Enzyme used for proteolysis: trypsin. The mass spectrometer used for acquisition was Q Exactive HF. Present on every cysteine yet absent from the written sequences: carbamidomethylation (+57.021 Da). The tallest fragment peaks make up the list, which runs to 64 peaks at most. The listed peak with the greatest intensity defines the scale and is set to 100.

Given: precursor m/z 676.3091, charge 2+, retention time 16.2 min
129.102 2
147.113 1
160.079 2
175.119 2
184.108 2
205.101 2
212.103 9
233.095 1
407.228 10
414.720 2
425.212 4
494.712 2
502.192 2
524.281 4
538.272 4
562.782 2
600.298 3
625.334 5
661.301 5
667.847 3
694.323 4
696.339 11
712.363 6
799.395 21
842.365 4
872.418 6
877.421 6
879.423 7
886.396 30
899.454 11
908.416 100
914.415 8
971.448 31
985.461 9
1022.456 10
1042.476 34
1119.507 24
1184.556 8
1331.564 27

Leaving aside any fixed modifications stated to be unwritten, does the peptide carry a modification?
No, there is none to report.

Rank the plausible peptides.
MTPNPDGTMPYK
Certainty: high, 90%

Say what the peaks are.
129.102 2 y1-H2O
147.113 1 y1
160.079 2 none
175.119 2 none
184.108 2 none
205.101 2 a2
212.103 9 none
233.095 1 b2
407.228 10 y3
414.720 2 none
425.212 4 none
494.712 2 none
502.192 2 int(PDGTM)
524.281 4 none
538.272 4 y4
562.782 2 none
600.298 3 none
625.334 5 none
661.301 5 none
667.847 3 none
694.323 4 none
696.339 11 y6
712.363 6 none
799.395 21 none
842.365 4 none
872.418 6 none
877.421 6 none
879.423 7 none
886.396 30 none
899.454 11 none
908.416 100 y8
914.415 8 none
971.448 31 none
985.461 9 none
1022.456 10 y9
1042.476 34 none
1119.507 24 y10
1184.556 8 none
1331.564 27 none

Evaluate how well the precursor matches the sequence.
theoretical_mz=676.3047; error=+6.5 ppm.

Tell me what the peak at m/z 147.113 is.
What appears at m/z 147.113 is y1, namely the last residue (K), charge 1+.

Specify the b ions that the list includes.
b2.